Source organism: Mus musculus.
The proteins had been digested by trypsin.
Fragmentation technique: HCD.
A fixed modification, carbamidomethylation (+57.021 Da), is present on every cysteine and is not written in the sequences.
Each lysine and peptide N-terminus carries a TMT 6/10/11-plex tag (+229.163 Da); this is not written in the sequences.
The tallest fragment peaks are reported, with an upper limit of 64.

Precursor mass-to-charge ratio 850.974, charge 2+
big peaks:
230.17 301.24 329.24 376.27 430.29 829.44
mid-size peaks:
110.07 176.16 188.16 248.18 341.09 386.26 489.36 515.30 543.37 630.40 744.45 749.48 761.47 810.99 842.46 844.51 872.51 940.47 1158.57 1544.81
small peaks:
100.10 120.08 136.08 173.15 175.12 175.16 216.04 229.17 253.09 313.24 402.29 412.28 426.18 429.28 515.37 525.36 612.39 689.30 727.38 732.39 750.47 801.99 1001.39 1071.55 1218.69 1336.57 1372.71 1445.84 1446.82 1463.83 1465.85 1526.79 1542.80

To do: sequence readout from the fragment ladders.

The 2+ precursor at m/z 850.974 corresponds to a neutral mass of 1699.933 Da.

y fragments, read from the C-terminus, starting with one water and one proton (19.018):
y1 376.27: +357.25 = K(+229.16)
y2 489.36: +113.09 = L/I
y3 732.39: +243.03 = Y(+79.97)
y4 829.44: +97.05 = P
y6 1071.55: +242.11 = a gap that may be E + L/I, or N + Q (this step gives no order)
y7 1158.57: +87.02 = S
y9 1372.71: +214.14 = a gap that may be L/I + T (this step gives no order)
From the last y ion to the intact peptide (MH+): 328.23 = V with the terminal +229.16

We read the b series from the N-terminus, starting from a proton (1.007):
b1 329.24: +328.23 = V with the terminal +229.16
b2 430.29: +101.05 = T
b3 543.37: +113.08 = L/I
b4 630.40: +87.03 = S
b5 744.45: +114.05 = N
b6 872.51: +128.06 = Q

The spectrum is assigned to VTLSNQPY(ph)IK, calculated mass 1699.932 Da. The steps do not tell L from I, so the letters chosen there are not shown by the ladders.

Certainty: 0.99
Peaks accounted for:
- whole tag, 230.17
- y_4, 829.44
- b_1, 329.24
- y_1, 376.27
- b_2, 430.29
- a_1, 301.24
- b_3, 543.37
- b_6, 872.51
- b_4, 630.40
- b_5, 744.45
- y_2, 489.36
- y_5-NH3, 940.47
- y_7, 1158.57
- a_6, 844.51
- internal PY(ph), 341.09
- precursor-NH3++, 842.46
- y_3, 732.39
- precursor-H3PO4++, 801.99
- y_9, 1372.71
- a_3, 515.37
- imm(Y(ph)), 216.04
- b_3-H2O, 525.36
- b_4-H2O, 612.39
- y_6, 1071.55
- b_2-H2O, 412.28
- a_2, 402.29
- imm(Y), 136.08